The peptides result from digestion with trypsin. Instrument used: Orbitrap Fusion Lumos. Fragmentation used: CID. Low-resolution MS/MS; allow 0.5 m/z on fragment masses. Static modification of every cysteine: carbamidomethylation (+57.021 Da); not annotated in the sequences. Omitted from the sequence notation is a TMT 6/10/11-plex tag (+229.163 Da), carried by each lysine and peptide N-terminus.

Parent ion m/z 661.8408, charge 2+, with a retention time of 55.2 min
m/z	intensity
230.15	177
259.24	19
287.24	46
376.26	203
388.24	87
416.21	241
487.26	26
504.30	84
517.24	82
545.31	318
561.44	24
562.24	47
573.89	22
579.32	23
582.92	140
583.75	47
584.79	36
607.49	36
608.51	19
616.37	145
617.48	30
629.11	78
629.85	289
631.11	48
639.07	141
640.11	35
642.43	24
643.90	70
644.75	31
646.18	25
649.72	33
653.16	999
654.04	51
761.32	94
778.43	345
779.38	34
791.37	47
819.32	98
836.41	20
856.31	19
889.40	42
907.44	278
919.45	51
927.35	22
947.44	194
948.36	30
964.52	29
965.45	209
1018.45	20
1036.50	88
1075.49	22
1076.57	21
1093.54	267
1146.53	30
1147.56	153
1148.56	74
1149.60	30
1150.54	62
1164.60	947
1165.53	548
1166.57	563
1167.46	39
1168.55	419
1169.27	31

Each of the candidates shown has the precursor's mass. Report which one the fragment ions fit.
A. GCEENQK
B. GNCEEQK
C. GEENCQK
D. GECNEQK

C
Matching b and y ions: 6 for A, 7 for B, 10 for C and 8 for D.

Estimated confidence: strong
Peak annotations: 653.16: precursor-H2O(2+), 778.43: y4, 545.31: b3, 907.44: y5, 416.21: b2, 376.26: y1, 947.44: b6, 819.32: b5, 761.32: y4-NH3, 1036.50: y6, 388.24: a2, 504.30: y2, 517.24: a3, 919.45: a6, 791.37: a5, 287.24: b1, 889.40: y5-H2O, 779.38: y4 isotope, 948.36: b6 isotope, 487.26: y2-NH3, 642.43: b4-NH3, 1018.45: y6-H2O, 259.24: a1